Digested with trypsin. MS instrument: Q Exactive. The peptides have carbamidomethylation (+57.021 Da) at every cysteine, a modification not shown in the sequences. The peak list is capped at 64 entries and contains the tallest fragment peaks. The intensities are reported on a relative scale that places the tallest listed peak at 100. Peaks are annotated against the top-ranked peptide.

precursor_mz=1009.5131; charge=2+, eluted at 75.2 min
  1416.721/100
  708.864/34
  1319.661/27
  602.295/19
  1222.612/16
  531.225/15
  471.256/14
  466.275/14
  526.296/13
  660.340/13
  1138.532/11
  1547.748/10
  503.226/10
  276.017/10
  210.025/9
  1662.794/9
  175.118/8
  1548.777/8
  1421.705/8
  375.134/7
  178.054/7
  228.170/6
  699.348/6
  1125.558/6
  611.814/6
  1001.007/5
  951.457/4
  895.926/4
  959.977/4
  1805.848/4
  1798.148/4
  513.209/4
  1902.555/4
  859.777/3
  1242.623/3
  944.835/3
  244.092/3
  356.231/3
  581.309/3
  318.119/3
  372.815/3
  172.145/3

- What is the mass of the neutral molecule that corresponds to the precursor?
  2017.012 Da, which is the difference m/z − 1.00728 multiplied by 2.

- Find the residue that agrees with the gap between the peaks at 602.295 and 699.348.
  The spacing comes out at 97.053. That corresponds to proline (P), residue mass 97.053.

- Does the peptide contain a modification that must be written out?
  No modifications to list.

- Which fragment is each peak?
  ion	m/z
y1 +R	175.118
y3 +YK	466.275
y4 +D	581.309
y10	1125.558
y11 +P	1222.612
y11(2+)	611.814
y12 +P	1319.661
y12(2+)	660.340
y13 +P	1416.721
y13(2+)	708.864
y14 +M	1547.748
y15 +D	1662.794
y16(2+) +Q	895.926
y17(2+) +K	959.977
b2 +VK	228.170
b3 +Q	356.231
b4 +D	471.256
b5 +M	602.295
b6 +P	699.348
y17-NH3(2+)	951.457
precursor-NH3(2+)	1001.007
QD internal	244.092
QDM internal	375.134
KQDM internal	503.226

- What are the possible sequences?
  {"VKQDMPPPGGYGPIDYKR": "99%"}

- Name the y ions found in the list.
  y1, y3, y4, y10, y11, y12, y13, y14, y15, y16 and y17.

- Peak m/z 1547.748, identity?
  m/z 1547.748: y14, the last 14 residues (MPPPGGYGPIDYKR), charge 1+.